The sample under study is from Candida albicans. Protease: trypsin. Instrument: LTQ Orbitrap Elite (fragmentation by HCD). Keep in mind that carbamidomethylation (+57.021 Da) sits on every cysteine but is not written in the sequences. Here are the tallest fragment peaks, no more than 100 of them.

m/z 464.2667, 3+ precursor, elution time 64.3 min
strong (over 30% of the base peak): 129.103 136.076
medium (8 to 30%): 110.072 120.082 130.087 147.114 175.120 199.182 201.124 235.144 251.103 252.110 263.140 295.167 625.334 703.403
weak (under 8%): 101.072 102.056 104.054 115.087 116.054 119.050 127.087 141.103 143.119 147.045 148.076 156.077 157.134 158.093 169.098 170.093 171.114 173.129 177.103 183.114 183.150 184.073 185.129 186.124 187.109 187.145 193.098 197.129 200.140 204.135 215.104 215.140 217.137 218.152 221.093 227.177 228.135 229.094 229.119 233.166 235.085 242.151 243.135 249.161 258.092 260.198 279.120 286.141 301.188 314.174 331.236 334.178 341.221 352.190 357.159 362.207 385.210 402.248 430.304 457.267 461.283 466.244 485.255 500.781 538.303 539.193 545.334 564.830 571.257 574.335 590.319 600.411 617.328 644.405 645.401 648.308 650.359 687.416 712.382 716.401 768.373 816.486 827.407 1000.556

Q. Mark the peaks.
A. 147.11: y1, 260.20: y2, 331.24: y3, 430.30: y4, 545.33: y5, 644.41: y6, 1000.56: y9, 500.78: y9^2+, 564.83: y10^2+, 263.14: b2, 129.10: y1-18, 130.09: y1-17, 235.14: a2, 286.14: internal-DVA, 314.17: internal-VVD, 357.16: internal-PCV, 385.21: internal-VDVA, 485.26: internal-VKPC, 571.26: internal-PCVVD, 136.08: Imm-Y

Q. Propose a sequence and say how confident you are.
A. YVKPCVVDVAIK, probability 0.99

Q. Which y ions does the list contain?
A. y1, y2, y3, y4, y5, y6, y9 and y10.

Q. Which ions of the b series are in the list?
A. b2.